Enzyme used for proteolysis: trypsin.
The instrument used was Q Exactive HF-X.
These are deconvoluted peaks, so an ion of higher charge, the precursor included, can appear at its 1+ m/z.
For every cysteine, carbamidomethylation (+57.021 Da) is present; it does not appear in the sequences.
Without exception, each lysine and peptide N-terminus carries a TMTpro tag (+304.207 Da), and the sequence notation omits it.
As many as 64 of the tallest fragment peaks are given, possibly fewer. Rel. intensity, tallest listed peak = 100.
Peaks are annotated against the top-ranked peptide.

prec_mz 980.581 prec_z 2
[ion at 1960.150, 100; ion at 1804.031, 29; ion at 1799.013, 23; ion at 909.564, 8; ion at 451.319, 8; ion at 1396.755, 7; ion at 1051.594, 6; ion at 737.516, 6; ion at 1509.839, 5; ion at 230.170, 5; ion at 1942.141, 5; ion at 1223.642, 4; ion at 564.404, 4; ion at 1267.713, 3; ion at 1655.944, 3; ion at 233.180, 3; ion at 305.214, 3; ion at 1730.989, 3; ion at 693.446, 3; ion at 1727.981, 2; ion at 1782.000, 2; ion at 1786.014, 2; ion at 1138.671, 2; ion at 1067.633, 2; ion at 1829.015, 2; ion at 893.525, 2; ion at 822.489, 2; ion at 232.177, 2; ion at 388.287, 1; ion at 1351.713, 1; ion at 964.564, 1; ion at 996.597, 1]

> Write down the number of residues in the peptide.
Length: 10 residues.

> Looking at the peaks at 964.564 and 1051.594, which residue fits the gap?
Here the gap is 87.030, a match for serine (S) with its residue mass of 87.032.

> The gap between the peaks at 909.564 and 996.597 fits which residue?
That is a gap of 87.033, so it matches serine (S) (residue mass 87.032).

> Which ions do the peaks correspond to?
451.319 y1, 564.404 y2, 693.446 y3, 822.489 y4, 893.525 y5, 964.564 y6, 1051.594 y7, 1223.642 y9, 737.516 b1, 909.564 b3, 996.597 b4, 1067.633 b5, 1138.671 b6, 1267.713 b7, 1396.755 b8, 1509.839 b9, 1960.150 precursor, 305.214 intact tag

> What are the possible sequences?
#1 KGDSAAEELK | 99%

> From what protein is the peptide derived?
60S ribosomal protein L13 (RPL13, A0A9F2R1H1), residues 136 to 145.

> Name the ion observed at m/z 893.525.
The peak at m/z 893.525 is assigned to y5, which represents the last 5 residues (AEELK), charge 1+.